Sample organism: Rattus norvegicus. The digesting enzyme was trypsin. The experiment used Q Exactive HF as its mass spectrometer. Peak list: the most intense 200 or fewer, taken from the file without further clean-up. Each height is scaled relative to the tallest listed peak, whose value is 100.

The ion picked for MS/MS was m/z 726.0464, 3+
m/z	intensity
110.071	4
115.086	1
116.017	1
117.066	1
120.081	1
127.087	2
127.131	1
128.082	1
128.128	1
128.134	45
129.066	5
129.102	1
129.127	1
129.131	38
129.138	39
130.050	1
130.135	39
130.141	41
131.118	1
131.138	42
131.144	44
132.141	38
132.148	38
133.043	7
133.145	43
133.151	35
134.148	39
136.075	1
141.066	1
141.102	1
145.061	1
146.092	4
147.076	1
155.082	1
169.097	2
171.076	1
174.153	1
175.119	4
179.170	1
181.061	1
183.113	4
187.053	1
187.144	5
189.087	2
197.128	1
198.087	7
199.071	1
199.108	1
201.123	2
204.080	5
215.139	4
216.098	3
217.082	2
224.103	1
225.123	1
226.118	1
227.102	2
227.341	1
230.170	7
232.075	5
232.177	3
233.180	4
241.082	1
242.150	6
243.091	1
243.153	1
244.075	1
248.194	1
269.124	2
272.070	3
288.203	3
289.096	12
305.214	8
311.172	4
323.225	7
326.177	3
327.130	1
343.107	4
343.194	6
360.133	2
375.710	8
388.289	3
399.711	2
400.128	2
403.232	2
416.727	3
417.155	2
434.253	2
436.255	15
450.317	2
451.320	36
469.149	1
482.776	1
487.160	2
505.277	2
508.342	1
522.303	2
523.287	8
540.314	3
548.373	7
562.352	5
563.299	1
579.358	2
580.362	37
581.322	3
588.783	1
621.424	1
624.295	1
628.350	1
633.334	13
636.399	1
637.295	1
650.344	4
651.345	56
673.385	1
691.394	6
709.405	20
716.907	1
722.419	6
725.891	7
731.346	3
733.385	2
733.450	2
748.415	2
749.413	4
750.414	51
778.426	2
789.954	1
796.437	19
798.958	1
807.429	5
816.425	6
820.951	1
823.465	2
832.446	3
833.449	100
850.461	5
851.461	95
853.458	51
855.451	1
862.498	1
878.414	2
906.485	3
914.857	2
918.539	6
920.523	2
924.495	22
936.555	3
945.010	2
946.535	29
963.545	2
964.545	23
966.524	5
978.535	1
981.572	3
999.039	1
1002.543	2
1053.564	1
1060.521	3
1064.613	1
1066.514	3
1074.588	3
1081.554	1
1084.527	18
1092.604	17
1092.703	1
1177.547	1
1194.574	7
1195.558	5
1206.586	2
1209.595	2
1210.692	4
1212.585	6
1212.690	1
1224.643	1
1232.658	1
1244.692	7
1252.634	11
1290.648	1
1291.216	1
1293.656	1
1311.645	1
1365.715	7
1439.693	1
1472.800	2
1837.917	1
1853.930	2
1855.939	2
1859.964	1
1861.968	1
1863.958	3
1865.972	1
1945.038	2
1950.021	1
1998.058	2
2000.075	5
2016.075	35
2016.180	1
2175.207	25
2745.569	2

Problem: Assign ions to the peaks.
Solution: [(451.320, "y1"), (580.362, "y2"), (709.405, "y3"), (796.437, "y4"), (853.458, "y5"), (924.495, "y6"), (1084.527, "y7"), (1212.585, "y8"), (436.255, "b1"), (523.287, "b2"), (651.345, "b3"), (750.414, "b4"), (851.461, "b5"), (964.545, "b6"), (1092.604, "b7"), (1252.634, "b8"), (562.352, "y2-H2O"), (691.394, "y3-H2O"), (778.426, "y4-H2O"), (906.485, "y6-H2O"), (1066.514, "y7-H2O"), (1194.574, "y8-H2O"), (1195.558, "y8-NH3"), (505.277, "b2-H2O"), (633.334, "b3-H2O"), (733.385, "b4-NH3"), (833.449, "b5-H2O"), (946.535, "b6-H2O"), (1074.588, "b7-H2O"), (722.419, "a4"), (823.465, "a5"), (936.555, "a6"), (1064.613, "a7"), (1224.643, "a8"), (117.066, "int GS-CO"), (129.066, "int AG"), (145.061, "int GS"), (183.113, "int VT-H2O"), (187.144, "int TI-CO"), (189.087, "int SE-CO"), (197.128, "int TI-H2O"), (198.087, "int SQ-H2O"), (199.071, "int SE-H2O"), (201.123, "int VT"), (204.080, "int C[+57.0215]A-CO"), (215.139, "int TI"), (216.098, "int SQ"), (217.082, "int SE"), (232.075, "int C[+57.0215]A"), (242.150, "int IQ"), (289.096, "int QC[+57.0215]"), (360.133, "int QC[+57.0215]A"), (417.155, "int QC[+57.0215]AG"), (133.043, "Imm-C(cam)"), (305.214, "tag ion"), (127.131, "reporter"), (128.128, "reporter"), (128.134, "reporter"), (129.127, "reporter"), (129.131, "reporter"), (129.138, "reporter"), (130.135, "reporter"), (130.141, "reporter"), (131.138, "reporter"), (131.144, "reporter"), (132.141, "reporter"), (132.148, "reporter"), (133.145, "reporter"), (133.151, "reporter"), (134.148, "reporter"), (243.153, "int IQ iso1")]

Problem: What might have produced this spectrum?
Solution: [+304.2071]-MSQVTIQC[+57.0215]AGSEEK[+304.2071], probability 99%